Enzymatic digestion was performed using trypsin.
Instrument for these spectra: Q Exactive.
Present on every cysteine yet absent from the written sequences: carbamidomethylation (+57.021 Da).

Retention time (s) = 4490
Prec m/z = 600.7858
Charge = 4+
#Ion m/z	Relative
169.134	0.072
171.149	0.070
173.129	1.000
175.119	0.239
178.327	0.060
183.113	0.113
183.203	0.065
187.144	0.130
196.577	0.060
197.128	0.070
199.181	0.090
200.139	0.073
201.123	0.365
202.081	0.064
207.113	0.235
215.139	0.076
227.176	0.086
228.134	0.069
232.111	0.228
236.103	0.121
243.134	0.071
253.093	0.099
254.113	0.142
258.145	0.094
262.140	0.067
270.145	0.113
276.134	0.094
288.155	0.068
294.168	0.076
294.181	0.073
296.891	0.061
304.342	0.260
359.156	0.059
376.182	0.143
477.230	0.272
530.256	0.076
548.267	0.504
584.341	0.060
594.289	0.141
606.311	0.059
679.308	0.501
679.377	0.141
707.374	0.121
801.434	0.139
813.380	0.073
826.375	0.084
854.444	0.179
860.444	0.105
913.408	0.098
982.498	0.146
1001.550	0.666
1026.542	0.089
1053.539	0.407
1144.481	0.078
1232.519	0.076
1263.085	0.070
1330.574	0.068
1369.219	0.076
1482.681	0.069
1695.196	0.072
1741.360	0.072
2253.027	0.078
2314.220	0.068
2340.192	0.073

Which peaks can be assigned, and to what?
y(2) +DK 262.140, y(3) +N 376.182, y(4) +T 477.230, y(5) +A 548.267, y(6) +M 679.308, y(7) +F 826.375, y(8) +S 913.408, b(2) +RH 294.168, b(5) +WGG 594.289, b(6) +I 707.374, b(7) +F 854.444, b(8) +Q 982.498, b(9) +A 1053.539, y(3)-NH3 359.156, y(5)-H2O 530.256, y(11)-H2O 1232.519, y(12)-NH3 1330.574, b(3)-NH3^2+ 232.111, a(6) 679.377, int(GGI) 228.134

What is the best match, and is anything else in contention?
RHWGGIFQAPSSYSFMATNDK
Reliability: firm

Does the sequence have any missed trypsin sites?
The count is 1, after R1.

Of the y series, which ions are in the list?
y2, y3, y4, y5, y6, y7 and y8.